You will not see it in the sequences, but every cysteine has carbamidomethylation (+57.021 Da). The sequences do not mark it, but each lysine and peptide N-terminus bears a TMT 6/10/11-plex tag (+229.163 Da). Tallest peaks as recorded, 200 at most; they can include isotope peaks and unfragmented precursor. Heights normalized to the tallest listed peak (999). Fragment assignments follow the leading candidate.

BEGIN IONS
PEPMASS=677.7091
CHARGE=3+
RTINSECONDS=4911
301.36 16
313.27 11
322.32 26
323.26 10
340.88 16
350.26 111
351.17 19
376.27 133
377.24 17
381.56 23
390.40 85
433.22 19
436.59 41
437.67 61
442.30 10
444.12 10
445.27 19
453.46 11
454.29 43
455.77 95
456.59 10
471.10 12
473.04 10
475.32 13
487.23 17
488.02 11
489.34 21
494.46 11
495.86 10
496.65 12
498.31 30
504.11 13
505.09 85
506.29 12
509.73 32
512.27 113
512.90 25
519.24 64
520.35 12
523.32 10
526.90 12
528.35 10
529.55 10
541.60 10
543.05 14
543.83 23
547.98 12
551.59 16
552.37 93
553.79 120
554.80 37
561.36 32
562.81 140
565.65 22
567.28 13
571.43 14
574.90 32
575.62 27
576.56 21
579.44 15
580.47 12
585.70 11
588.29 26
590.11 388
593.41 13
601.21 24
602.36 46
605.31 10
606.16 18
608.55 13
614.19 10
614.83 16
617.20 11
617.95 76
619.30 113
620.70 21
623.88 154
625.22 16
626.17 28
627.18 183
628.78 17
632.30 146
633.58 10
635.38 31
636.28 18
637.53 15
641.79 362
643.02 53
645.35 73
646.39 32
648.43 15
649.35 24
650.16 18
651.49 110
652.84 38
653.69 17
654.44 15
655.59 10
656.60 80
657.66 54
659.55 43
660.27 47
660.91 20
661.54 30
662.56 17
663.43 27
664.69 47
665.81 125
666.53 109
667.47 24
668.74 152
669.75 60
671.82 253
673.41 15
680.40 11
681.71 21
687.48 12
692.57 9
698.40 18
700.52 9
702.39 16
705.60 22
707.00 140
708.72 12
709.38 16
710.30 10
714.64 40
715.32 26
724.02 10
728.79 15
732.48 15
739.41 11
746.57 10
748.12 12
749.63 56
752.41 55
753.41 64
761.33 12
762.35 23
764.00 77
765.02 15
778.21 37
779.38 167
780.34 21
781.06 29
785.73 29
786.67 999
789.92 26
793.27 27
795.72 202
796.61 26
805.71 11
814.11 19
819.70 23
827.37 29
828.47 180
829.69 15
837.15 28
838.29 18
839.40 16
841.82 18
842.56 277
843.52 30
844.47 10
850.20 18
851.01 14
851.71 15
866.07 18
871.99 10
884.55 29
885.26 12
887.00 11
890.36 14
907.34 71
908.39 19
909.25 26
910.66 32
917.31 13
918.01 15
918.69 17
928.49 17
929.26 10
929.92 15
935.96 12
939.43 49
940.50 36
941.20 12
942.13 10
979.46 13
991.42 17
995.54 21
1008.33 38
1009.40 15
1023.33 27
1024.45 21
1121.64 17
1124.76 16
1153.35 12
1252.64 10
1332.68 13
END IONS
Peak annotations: 671.82: p-H2O^3, 627.18: y8^2 or b9^2, 828.47: b12^2, 779.38: y4, 562.81: b8^2, 707.00: b10^2, 376.27: y1, 553.79: b8-H2O^2, 512.27: b7^2, 619.30: y3, 455.77: b6^2, 552.37: y7-H2O^2, 505.09: y6^2 or y2, 390.40: b5^2 or y4^2, 764.00: b11^2, 907.34: y5, 561.36: y7^2, 908.39: y5 isotope, 377.24: y1 isotope
Peptide call: SHIIVMLTQCNEK
Estimated probability: 99%
Modified residues: only the fixed ones; Elemental formula: C82[13C]8H153N21[15N]2O25S2; Observed mass: 2030.105 Da

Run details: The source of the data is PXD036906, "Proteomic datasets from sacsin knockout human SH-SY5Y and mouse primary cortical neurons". The sample derives from Mus musculus. The protease used was trypsin. Precursor fragmentation: CID. The fragment scans are low resolution (about ±0.5 m/z).